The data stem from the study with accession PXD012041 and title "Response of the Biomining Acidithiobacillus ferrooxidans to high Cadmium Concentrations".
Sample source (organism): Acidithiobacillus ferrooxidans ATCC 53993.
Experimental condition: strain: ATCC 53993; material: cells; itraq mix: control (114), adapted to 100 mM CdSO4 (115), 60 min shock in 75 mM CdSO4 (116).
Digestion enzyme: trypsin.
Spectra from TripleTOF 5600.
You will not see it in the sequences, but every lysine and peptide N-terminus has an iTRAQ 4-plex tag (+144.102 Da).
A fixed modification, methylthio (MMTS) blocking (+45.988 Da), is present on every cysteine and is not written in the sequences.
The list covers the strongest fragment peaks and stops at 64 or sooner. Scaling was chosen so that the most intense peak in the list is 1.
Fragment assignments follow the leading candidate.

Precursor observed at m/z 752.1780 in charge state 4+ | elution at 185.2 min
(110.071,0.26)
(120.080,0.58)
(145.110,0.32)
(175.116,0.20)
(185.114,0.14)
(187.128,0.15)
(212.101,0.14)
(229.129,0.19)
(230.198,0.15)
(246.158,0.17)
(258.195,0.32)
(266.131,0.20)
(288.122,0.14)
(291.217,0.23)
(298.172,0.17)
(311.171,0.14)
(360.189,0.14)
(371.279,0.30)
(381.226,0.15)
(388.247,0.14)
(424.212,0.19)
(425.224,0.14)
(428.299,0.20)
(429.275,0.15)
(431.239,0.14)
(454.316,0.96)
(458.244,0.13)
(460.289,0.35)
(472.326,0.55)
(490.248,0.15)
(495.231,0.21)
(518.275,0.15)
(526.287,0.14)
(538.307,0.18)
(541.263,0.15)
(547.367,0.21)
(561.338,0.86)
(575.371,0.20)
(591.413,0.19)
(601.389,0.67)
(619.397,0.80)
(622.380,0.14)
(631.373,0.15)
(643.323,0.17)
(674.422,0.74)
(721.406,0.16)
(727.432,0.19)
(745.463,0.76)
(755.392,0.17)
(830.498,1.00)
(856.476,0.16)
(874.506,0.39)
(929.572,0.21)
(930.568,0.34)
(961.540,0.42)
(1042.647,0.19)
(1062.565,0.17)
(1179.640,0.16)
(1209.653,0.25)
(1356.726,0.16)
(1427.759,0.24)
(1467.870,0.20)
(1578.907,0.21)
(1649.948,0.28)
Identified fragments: y1 +R = 175.116, y2 +A = 246.158, y4 +TI = 460.289, y5 +T = 561.338, y6 +L = 674.422, y7 +A = 745.463, y8 +E = 874.506, y9 +S = 961.540, y11 +FT = 1209.653, y12 +F = 1356.726, y13 +A = 1427.759, b1 +L = 258.195, b2 +L = 371.279, b3 +T = 472.326, b4 +F = 619.397, b6 +PN = 830.498, b7 +V = 929.572, b8 +I = 1042.647, b13 = 1578.907, b14 +A = 1649.948, y2-NH3 = 229.129, b3-H2O = 454.316, b4-H2O = 601.389, a1 = 230.198, internal SEA = 288.122, internal PNV = 311.171, internal LTTI = 429.275, internal FPNV = 458.244, H immonium = 110.071, F immonium = 120.080, whole tag = 145.110
Potential peptides:
* LLTFPNVIITGHQAFFTSEALTTIAR (99%)
Elemental formula: C137[13C]3H221N34[15N]O38 | Bond coverage: 18 of 25 | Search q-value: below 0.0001 | Organism: Acidithiobacillus ferrooxidans | Observed mass: 3004.683 Da | Residues the ladder does not order: P5-N6, I9-Q13, F16-T17, T23-I24